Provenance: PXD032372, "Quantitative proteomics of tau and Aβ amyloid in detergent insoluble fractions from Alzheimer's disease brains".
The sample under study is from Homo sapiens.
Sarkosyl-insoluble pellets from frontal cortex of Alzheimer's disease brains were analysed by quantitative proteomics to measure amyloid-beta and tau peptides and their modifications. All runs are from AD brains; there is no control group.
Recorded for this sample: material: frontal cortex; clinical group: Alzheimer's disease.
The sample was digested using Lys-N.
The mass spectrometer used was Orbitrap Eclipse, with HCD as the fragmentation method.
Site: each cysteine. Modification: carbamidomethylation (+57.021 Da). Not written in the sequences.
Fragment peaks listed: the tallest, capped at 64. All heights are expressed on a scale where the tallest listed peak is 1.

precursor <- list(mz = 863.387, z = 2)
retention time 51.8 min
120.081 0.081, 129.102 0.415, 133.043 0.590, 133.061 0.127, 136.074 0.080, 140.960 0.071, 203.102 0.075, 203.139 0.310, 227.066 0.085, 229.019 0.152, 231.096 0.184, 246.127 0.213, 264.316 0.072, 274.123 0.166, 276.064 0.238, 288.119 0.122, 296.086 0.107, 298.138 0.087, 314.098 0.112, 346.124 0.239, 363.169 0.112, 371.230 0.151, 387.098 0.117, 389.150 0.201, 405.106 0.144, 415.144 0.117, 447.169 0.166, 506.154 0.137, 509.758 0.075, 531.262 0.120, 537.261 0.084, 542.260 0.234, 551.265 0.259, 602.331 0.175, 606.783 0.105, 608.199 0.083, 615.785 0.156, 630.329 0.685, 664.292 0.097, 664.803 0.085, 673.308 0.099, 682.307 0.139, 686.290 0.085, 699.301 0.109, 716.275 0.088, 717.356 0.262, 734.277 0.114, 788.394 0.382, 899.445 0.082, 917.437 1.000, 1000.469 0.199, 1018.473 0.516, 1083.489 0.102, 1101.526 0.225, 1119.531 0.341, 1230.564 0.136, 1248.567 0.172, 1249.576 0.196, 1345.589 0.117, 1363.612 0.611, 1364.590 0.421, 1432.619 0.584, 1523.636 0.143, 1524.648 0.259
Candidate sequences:
1. KIECVSAETTEDCIA | 99%
Mods: only the fixed ones
Theoretical neutral mass: 1724.7597 Da
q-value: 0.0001
Species: Homo sapiens
Order taken from the database: K1-E3, I14-A15
Peak identities:
| m/z | ion |
|---|---|
| 203.14 | y2 |
| 363.17 | y3 |
| 371.23 | b3 |
| 531.26 | b4 |
| 630.33 | b5 |
| 717.36 | b6 |
| 788.39 | b7 |
| 917.44 | b8 |
| 1018.47 | b9 |
| 1119.53 | b10 |
| 1248.57 | b11 |
| 1363.61 | b12 |
| 682.31 | b12 2+ |
| 1523.64 | b13 |
| 899.45 | b8-H2O |
| 1000.47 | b9-H2O |
| 1101.53 | b10-H2O |
| 551.27 | b10-H2O 2+ |
| 1230.56 | b11-H2O |
| 615.79 | b11-H2O 2+ |
| 1345.59 | b12-H2O |
| 673.31 | b12-H2O 2+ |
| 602.33 | a5 |
| 203.10 | internal TT |
| 231.10 | internal ET |
| 246.13 | internal CI-CO |
| 274.12 | internal CI |
| 276.06 | internal DC |
| 288.12 | internal SAE |
| 346.12 | internal TED |
| 387.10 | internal EDC-H2O |
| 389.15 | internal ECV |
| 405.11 | internal EDC |
| 447.17 | internal TTED |
| 506.15 | internal TEDC |
| 133.04 | immonium C(cam) |
| 1249.58 | b11 iso1 |
| 1524.65 | b13 iso1 |